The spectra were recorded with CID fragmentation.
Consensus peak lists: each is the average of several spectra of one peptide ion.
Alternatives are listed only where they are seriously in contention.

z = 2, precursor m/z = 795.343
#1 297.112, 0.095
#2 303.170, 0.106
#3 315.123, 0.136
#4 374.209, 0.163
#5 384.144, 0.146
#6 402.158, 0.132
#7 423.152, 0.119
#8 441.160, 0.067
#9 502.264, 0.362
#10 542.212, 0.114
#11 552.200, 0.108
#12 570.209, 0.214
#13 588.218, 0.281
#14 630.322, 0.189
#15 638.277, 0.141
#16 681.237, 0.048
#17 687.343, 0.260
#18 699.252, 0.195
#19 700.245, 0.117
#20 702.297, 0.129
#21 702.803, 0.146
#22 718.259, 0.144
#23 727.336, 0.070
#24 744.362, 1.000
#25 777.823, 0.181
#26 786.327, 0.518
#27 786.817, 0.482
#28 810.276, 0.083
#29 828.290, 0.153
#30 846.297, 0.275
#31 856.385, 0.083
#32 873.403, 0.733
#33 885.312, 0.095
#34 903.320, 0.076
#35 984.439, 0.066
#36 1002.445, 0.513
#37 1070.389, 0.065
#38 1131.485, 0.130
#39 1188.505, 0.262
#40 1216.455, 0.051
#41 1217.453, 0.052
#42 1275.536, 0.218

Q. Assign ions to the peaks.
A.
303.170 y2 +QR
374.209 y3 +A
502.264 y4 +Q
630.322 y5 +Q
687.343 y6 +G
744.362 y7 +G
873.403 y8 +E
1002.445 y9 +E
1131.485 y10 +E
1188.505 y11 +G
1275.536 y12 +S
638.277 y12 2+
702.297 y13 2+ +Q
315.123 b3 +EGQ
402.158 b4 +S
588.218 b6 +GE
846.297 b8 +EE
903.320 b9 +G
1216.455 b12 +GQQ
727.336 y7-NH3
856.385 y8-NH3
984.439 y9-H2O
297.112 b3-H2O
384.144 b4-H2O
570.209 b6-H2O
699.252 b7-H2O
828.290 b8-H2O
885.312 b9-H2O
1070.389 b11-H2O
786.327 prec-H2O 2+
786.817 prec-NH3 2+
700.245 b7-H2O isotope
702.803 y13 2+ isotope
1217.453 b12 isotope

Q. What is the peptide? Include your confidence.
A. EGQSGEEEGGQQAQR (0.99)

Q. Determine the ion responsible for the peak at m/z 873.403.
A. m/z 873.403 is y8: the last 8 residues (EGGQQAQR), charge 1+.

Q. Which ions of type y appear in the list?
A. y2, y3, y4, y5, y6, y7, y8, y9, y10, y11, y12 and y13.